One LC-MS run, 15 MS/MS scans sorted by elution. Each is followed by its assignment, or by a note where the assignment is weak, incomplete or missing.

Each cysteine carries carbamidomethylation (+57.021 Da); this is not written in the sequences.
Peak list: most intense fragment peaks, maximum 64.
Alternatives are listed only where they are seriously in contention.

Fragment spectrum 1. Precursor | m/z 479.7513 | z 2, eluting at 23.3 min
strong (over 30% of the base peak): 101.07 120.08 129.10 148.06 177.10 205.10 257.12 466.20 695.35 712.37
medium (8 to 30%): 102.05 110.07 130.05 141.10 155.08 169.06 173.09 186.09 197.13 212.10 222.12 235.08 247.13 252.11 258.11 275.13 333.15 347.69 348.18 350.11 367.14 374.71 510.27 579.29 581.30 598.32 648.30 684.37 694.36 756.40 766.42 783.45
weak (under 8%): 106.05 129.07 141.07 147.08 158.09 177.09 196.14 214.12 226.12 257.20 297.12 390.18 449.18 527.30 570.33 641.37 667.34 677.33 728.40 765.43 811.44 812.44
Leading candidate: QLREANVE
Probability correct: 0.95
Protein's organism: Bacillus subtilis
Ions assigned: [(148.06, "y1"), (247.13, "y2"), (527.30, "b4"), (598.32, "b5"), (712.37, "b6"), (811.44, "b7"), (130.05, "y1-H2O"), (510.27, "b4-NH3"), (581.30, "b5-NH3"), (694.36, "b6-H2O"), (695.35, "b6-NH3"), (347.69, "b6-H2O 2+"), (101.07, "a1"), (570.33, "a5"), (684.37, "a6"), (783.45, "a7"), (102.05, "immonium E")]

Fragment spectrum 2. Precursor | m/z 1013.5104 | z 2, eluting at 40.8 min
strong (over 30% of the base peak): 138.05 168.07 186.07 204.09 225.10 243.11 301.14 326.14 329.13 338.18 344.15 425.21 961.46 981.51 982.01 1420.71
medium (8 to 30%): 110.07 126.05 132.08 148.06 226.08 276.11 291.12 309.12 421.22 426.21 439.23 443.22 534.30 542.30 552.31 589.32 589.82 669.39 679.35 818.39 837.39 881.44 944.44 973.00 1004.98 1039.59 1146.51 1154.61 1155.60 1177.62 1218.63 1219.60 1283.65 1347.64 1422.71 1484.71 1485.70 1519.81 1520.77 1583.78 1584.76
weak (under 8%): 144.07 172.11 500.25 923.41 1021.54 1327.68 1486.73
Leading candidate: NQTVVHEDNAAIRGM[+15.9949]INK
Probability correct: 0.90
Protein's organism: Bacillus subtilis
Ions assigned: [(552.31, "y10 2+"), (1218.63, "y11"), (1347.64, "y12"), (1484.71, "y13"), (1583.78, "y14"), (243.11, "b2"), (344.15, "b3"), (443.22, "b4"), (542.30, "b5"), (679.35, "b6"), (923.41, "b8"), (1039.59, "y10-CH4SO"), (1283.65, "y12-CH4SO"), (1420.71, "y13-CH4SO"), (225.10, "b2-H2O"), (226.08, "b2-NH3"), (326.14, "b3-H2O"), (425.21, "b4-H2O"), (818.39, "b15-NH3 2+"), (981.51, "precursor-CH4SO 2+"), (1004.98, "precursor-NH3 2+"), (110.07, "immonium H"), (982.01, "precursor-CH4SO 2+ M+1")]

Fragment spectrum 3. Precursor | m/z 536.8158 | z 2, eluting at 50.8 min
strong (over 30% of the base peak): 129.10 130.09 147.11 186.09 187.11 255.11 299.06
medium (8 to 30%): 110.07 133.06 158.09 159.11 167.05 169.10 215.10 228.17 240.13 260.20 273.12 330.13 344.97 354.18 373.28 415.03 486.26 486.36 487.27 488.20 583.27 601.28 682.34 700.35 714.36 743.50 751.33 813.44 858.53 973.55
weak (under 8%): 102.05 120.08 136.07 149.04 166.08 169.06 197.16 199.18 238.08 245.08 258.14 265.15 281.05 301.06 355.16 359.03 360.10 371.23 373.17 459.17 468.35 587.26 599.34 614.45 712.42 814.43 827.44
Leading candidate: VDDEKIILK
Probability correct: 0.99
Protein's organism: Bacillus subtilis
Ions assigned: [(147.11, "y1"), (260.20, "y2"), (373.28, "y3"), (486.36, "y4"), (614.45, "y5"), (743.50, "y6"), (858.53, "y7"), (973.55, "y8"), (487.27, "y8 2+"), (215.10, "b2"), (330.13, "b3"), (459.17, "b4"), (587.26, "b5"), (700.35, "b6"), (813.44, "b7"), (129.10, "y1-H2O"), (130.09, "y1-NH3"), (468.35, "y4-H2O"), (682.34, "b6-H2O"), (187.11, "a2"), (355.16, "DEK-H2O internal"), (360.10, "DDE internal"), (371.23, "EKI internal"), (373.17, "DEK internal"), (486.26, "DEKI internal"), (488.20, "DDEK internal"), (102.05, "immonium E")]

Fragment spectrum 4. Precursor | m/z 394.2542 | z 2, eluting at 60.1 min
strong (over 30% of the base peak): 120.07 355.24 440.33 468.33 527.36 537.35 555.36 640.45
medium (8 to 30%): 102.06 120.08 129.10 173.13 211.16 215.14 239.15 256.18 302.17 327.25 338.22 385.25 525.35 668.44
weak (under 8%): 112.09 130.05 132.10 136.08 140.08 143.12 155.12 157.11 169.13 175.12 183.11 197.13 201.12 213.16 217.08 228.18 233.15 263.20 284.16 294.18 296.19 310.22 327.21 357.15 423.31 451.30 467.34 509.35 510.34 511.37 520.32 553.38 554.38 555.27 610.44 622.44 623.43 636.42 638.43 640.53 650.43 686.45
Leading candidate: RVVISLT
Probability correct: 0.99
Protein's organism: Bacillus subtilis
Ions assigned: [(120.07, "y1"), (233.15, "y2"), (256.18, "b2"), (355.24, "b3"), (468.33, "b4"), (555.36, "b5"), (668.44, "b6"), (102.06, "y1-H2O"), (215.14, "y2-H2O"), (302.17, "y3-H2O"), (239.15, "b2-NH3"), (338.22, "b3-NH3"), (451.30, "b4-NH3"), (537.35, "b5-H2O"), (650.43, "b6-H2O"), (228.18, "a2"), (327.25, "a3"), (440.33, "a4"), (527.36, "a5"), (640.45, "a6"), (385.25, "precursor-H2O 2+"), (173.13, "IS-CO internal"), (183.11, "IS-H2O internal"), (201.12, "IS internal"), (213.16, "VI internal"), (112.09, "immonium R-NH3")]

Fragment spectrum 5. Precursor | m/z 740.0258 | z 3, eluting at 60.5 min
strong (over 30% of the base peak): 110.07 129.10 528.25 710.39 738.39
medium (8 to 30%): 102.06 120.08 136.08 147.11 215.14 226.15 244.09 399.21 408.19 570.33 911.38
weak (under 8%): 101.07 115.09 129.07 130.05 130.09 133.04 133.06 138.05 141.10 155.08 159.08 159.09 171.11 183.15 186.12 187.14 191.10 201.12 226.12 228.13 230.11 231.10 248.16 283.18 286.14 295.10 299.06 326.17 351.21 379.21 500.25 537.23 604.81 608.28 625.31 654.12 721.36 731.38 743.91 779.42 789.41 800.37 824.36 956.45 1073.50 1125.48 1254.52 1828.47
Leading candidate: RNQEPLPKEDVSTWECTK isolated at M+1
Probability correct: 0.99
Protein's organism: Bacillus subtilis
Ions assigned: [(147.11, "y1"), (248.16, "y2"), (408.19, "y3"), (537.23, "y4"), (824.36, "y6"), (911.38, "y7"), (1125.48, "y9"), (1254.52, "y10"), (399.21, "b3"), (528.25, "b4"), (625.31, "b5"), (738.39, "b6"), (129.10, "y1-H2O"), (130.09, "y1-NH3"), (191.10, "b3-H2O 2+"), (608.28, "b5-NH3"), (721.36, "b6-NH3"), (500.25, "a4"), (710.39, "a6"), (101.07, "immonium Q"), (102.06, "immonium E"), (133.04, "immonium C(cam)"), (159.09, "immonium W")]

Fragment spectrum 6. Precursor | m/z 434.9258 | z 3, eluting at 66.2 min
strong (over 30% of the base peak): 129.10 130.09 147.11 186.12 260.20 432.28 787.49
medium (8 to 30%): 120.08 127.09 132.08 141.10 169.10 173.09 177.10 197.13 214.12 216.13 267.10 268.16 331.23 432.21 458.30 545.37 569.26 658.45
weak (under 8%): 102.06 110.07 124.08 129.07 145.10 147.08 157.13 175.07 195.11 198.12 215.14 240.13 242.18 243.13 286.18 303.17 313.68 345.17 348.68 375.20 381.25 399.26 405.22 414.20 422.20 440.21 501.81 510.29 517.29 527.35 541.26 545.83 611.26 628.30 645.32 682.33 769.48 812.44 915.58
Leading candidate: NVSSKEILTALK
Probability correct: 0.99
Protein's organism: Bacillus subtilis
Ions assigned: [(147.11, "y1"), (260.20, "y2"), (331.23, "y3"), (432.28, "y4"), (658.45, "y6"), (787.49, "y7"), (915.58, "y8"), (501.81, "y9 2+"), (214.12, "b2"), (645.32, "b6"), (129.10, "y1-H2O"), (130.09, "y1-NH3"), (242.18, "y2-H2O"), (527.35, "y5-H2O"), (769.48, "y7-H2O"), (628.30, "b6-NH3"), (186.12, "a2"), (145.10, "TA-CO internal"), (147.08, "SS-CO internal"), (173.09, "TA internal"), (175.07, "SS internal"), (197.13, "LT-H2O internal"), (198.12, "SK-H2O internal"), (215.14, "LT internal"), (216.13, "SK internal"), (243.13, "EI internal"), (268.16, "LTA-H2O internal"), (286.18, "LTA internal"), (303.17, "SSK internal"), (345.17, "SKE internal"), (399.26, "ILTA internal"), (432.21, "SSKE internal"), (102.06, "immonium E")]

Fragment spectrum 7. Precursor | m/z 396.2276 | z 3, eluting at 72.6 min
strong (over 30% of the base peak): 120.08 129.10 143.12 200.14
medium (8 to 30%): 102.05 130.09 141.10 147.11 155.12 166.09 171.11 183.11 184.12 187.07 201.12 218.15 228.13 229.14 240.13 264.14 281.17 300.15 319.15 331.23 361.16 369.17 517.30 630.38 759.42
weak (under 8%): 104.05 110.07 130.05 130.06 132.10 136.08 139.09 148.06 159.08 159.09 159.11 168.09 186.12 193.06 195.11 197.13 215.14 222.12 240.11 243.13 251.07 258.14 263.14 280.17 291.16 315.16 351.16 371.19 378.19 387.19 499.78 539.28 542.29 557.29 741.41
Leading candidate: GIEKEIGELAK
Probability correct: 0.99
Protein's organism: Bacillus subtilis
Ions assigned: [(147.11, "y1"), (218.15, "y2"), (331.23, "y3"), (517.30, "y5"), (630.38, "y6"), (759.42, "y7"), (171.11, "b2"), (300.15, "b3"), (557.29, "b5"), (129.10, "y1-H2O"), (130.09, "y1-NH3"), (200.14, "y2-H2O"), (201.12, "y2-NH3"), (741.41, "y7-H2O"), (499.78, "y9-H2O 2+"), (539.28, "b5-H2O"), (143.12, "a2"), (369.17, "EKE-H2O internal"), (371.19, "GELA internal"), (387.19, "EKE internal"), (102.05, "immonium E")]

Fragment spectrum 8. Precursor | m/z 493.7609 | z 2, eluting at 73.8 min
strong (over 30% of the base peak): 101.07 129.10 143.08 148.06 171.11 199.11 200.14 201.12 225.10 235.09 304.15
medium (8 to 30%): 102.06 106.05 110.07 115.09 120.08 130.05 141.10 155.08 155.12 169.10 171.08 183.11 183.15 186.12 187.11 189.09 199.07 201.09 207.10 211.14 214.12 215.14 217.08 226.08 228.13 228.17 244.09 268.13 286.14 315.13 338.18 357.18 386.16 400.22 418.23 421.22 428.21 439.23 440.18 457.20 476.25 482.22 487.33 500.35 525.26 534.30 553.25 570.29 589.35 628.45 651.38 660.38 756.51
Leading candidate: AAAENIIPTS
Probability correct: 0.99
Protein's organism: Bacillus subtilis
Ions assigned: [(106.05, "y1"), (207.10, "y2"), (304.15, "y3"), (143.08, "b2"), (214.12, "b3"), (457.20, "b5"), (570.29, "b6"), (189.09, "y2-H2O"), (286.14, "y3-H2O"), (440.18, "b5-NH3"), (115.09, "a2"), (186.12, "a3"), (315.13, "AEN internal"), (357.18, "ENI internal"), (386.16, "AAEN internal"), (428.21, "AENI internal"), (102.06, "immonium E")]

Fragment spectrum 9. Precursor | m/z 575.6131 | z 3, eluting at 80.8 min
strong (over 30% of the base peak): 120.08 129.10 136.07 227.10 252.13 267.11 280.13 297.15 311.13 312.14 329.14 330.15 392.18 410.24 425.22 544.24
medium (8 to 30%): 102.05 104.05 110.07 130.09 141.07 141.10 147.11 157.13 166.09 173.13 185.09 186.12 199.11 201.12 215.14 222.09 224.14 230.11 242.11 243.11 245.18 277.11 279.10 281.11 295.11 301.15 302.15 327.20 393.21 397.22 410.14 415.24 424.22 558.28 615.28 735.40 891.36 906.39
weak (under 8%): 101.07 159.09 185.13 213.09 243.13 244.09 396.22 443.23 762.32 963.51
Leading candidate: RTGNDAM[+15.9949]EVFEQALK
Probability correct: 0.80
Other possibilities: something else 0.20
Ions assigned: [(147.11, "y1"), (735.40, "y6"), (963.51, "y8"), (544.24, "b5"), (615.28, "b6"), (762.32, "b7"), (891.36, "b8"), (129.10, "y1-H2O"), (130.09, "y1-NH3"), (101.07, "immonium Q"), (102.05, "immonium E"), (104.05, "immonium M"), (120.08, "immonium F")]

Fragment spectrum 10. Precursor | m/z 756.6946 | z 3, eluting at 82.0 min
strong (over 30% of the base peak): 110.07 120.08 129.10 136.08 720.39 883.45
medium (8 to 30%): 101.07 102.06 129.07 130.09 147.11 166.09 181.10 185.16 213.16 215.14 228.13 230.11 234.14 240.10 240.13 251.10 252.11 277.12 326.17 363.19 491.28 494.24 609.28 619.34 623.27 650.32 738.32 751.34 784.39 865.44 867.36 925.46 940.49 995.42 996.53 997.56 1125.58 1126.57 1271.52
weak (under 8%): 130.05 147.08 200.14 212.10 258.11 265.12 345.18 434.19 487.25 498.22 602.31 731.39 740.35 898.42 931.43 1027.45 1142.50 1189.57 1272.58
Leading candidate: M[+15.9949]PHNLEEQFEIYTQKESK isolated at M+1
Probability correct: 0.98
Protein's organism: Bacillus subtilis
Ions assigned: [(147.11, "y1"), (234.14, "y2"), (363.19, "y3"), (491.28, "y4"), (619.34, "y5"), (720.39, "y6"), (883.45, "y7"), (996.53, "y8"), (1125.58, "y9"), (609.28, "b5"), (738.32, "b6"), (867.36, "b7"), (434.19, "b7 2+"), (995.42, "b8"), (498.22, "b8 2+"), (1142.50, "b9"), (1271.52, "b10"), (129.10, "y1-H2O"), (130.09, "y1-NH3"), (345.18, "y3-H2O"), (602.31, "y5-NH3"), (865.44, "y7-H2O"), (181.10, "b2-CH4SO"), (931.43, "b8-CH4SO"), (200.14, "NL-CO internal"), (212.10, "TQ-H2O internal"), (228.13, "NL internal"), (230.11, "TQ internal"), (240.10, "EQ-H2O internal"), (252.11, "HN internal"), (258.11, "EQ internal"), (265.12, "YT internal"), (277.12, "FE internal"), (487.25, "TQKE internal"), (494.24, "HNLE internal"), (101.07, "immonium Q"), (102.06, "immonium E"), (110.07, "immonium H"), (120.08, "immonium F"), (136.08, "immonium Y")]

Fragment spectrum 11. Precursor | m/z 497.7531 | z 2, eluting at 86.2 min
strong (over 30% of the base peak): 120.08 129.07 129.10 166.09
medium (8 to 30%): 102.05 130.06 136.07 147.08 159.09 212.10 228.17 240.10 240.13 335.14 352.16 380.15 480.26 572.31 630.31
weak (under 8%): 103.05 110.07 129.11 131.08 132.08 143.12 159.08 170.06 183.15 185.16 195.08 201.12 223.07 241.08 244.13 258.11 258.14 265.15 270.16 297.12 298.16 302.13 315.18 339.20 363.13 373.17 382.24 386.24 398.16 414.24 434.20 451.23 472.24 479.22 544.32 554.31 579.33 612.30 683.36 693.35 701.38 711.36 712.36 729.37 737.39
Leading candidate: EQGTVKWF
Probability correct: 0.98
Protein's organism: Bacillus subtilis
Ions assigned: [(166.09, "y1"), (352.16, "y2"), (480.26, "y3"), (579.33, "y4"), (737.39, "y6"), (258.11, "b2"), (240.10, "b2-H2O"), (241.08, "b2-NH3"), (297.12, "b3-H2O"), (398.16, "b4-H2O"), (102.05, "a1"), (240.13, "GTV-H2O internal"), (258.14, "GTV internal"), (414.24, "VKW internal"), (120.08, "immonium F"), (159.09, "immonium W")]

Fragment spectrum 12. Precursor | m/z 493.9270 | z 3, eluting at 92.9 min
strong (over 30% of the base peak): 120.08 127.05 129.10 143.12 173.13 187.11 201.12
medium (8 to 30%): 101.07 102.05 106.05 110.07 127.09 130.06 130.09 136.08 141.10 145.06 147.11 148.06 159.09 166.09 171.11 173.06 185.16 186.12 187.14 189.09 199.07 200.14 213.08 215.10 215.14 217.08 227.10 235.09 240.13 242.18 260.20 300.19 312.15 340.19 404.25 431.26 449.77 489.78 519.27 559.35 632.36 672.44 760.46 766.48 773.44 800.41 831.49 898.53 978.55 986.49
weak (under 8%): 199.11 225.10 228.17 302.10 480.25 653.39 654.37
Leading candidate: GDDTLFAKIDGTVK
Probability correct: 0.99
Protein's organism: Bacillus subtilis
Ions assigned: [(147.11, "y1"), (404.25, "y4"), (519.27, "y5"), (632.36, "y6"), (760.46, "y7"), (831.49, "y8"), (978.55, "y9"), (489.78, "y9 2+"), (654.37, "y12 2+"), (173.06, "b2"), (129.10, "y1-H2O"), (130.09, "y1-NH3"), (228.17, "y2-H2O"), (145.06, "a2"), (120.08, "immonium F")]

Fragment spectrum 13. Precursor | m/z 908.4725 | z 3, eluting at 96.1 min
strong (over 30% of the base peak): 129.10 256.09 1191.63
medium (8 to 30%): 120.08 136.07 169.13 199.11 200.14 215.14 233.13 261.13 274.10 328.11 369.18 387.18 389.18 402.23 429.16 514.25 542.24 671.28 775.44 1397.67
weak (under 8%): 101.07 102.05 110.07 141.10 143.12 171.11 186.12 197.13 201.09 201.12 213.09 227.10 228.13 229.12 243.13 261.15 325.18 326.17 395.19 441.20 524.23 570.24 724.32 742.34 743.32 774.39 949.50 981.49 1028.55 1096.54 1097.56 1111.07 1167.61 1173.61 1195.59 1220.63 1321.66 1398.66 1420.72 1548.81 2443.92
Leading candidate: M[+15.9949]IQLSEDQ[+0.9840]IVKVTGDVSSPKGFQAK isolated at M+1
Probability correct: 0.90
Protein's organism: Bacillus subtilis
Ions assigned: [(775.44, "y7"), (949.50, "y9"), (1220.63, "y12"), (1321.66, "y13"), (1420.72, "y14"), (1548.81, "y15"), (1111.07, "y21 2+"), (1167.61, "y22 2+"), (261.13, "b2"), (389.18, "b3"), (129.10, "y1-H2O"), (200.14, "y2-H2O"), (201.12, "y2-NH3"), (197.13, "b2-CH4SO"), (325.18, "b3-CH4SO"), (233.13, "a2"), (101.07, "immonium Q"), (102.05, "immonium E"), (120.08, "immonium F")]

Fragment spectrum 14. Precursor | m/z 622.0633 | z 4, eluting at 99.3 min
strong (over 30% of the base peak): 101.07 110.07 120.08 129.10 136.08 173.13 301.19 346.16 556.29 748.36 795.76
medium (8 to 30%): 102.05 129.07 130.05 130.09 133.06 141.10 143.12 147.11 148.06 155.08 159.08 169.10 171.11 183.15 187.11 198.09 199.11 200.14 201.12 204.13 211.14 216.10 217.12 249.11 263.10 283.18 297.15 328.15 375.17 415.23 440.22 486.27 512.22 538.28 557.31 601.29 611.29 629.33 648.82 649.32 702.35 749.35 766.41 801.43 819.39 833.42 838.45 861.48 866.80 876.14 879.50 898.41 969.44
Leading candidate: M[+15.9949]NIHVTDAAKQALQQAFDANPGK isolated at M+1
Probability correct: 0.99
Protein's organism: Bacillus subtilis
Ions assigned: [(147.11, "y1"), (204.13, "y2"), (301.19, "y3"), (415.23, "y4"), (486.27, "y5"), (601.29, "y6"), (748.36, "y7"), (819.39, "y8"), (375.17, "b3"), (512.22, "b4"), (611.29, "b5"), (898.41, "b8"), (969.44, "b9"), (648.82, "b12 2+"), (833.42, "b15 2+"), (129.10, "y1-H2O"), (130.09, "y1-NH3"), (187.11, "y2-NH3"), (283.18, "y3-H2O"), (198.09, "b2-CH4SO"), (101.07, "immonium Q"), (110.07, "immonium H"), (120.08, "immonium F"), (649.32, "b12 2+ M+1")]

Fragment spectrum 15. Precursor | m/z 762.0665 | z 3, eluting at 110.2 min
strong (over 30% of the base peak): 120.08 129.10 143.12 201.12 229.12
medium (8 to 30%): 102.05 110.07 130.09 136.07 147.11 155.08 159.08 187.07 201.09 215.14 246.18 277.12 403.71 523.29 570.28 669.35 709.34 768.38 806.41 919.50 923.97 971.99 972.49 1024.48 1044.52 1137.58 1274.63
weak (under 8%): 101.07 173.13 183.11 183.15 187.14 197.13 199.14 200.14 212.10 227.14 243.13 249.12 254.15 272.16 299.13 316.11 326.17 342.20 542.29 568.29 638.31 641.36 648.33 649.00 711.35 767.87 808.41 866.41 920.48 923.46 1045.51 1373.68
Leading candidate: VELPGGSTGLVHISEVADNYVK
Probability correct: 0.99
Protein's organism: Bacillus subtilis
Ions assigned: [(147.11, "y1"), (246.18, "y2"), (523.29, "y4"), (638.31, "y5"), (709.34, "y6"), (808.41, "y7"), (1024.48, "y9"), (1137.58, "y10"), (1274.63, "y11"), (1373.68, "y12"), (923.46, "y18 2+"), (971.99, "y19 2+"), (648.33, "y19 3+"), (229.12, "b2"), (342.20, "b3"), (129.10, "y1-H2O"), (130.09, "y1-NH3"), (201.12, "a2"), (155.08, "PG internal"), (159.08, "TG internal"), (187.07, "AD internal"), (212.10, "PGG internal"), (215.14, "EL-CO internal"), (243.13, "EL internal"), (254.15, "TGL-H2O internal"), (272.16, "TGL internal"), (299.13, "PGGS internal"), (102.05, "immonium E"), (110.07, "immonium H"), (136.07, "immonium Y"), (923.97, "y18 2+ M+1"), (972.49, "y19 2+ M+1")]

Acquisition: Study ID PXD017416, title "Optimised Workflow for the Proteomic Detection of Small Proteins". Species of origin: Bacillus subtilis subsp. subtilis str. 168. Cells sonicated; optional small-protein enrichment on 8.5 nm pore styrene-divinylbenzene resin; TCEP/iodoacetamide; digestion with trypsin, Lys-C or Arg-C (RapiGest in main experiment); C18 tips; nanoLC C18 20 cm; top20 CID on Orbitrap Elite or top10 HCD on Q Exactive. Recorded for this sample: strain: 168 trp+; material: cells (intracellular proteins); extract: Lys-C digest; method: Q Exactive, HCD. The peptides come from proteins digested with trypsin. Fragmentation type: HCD.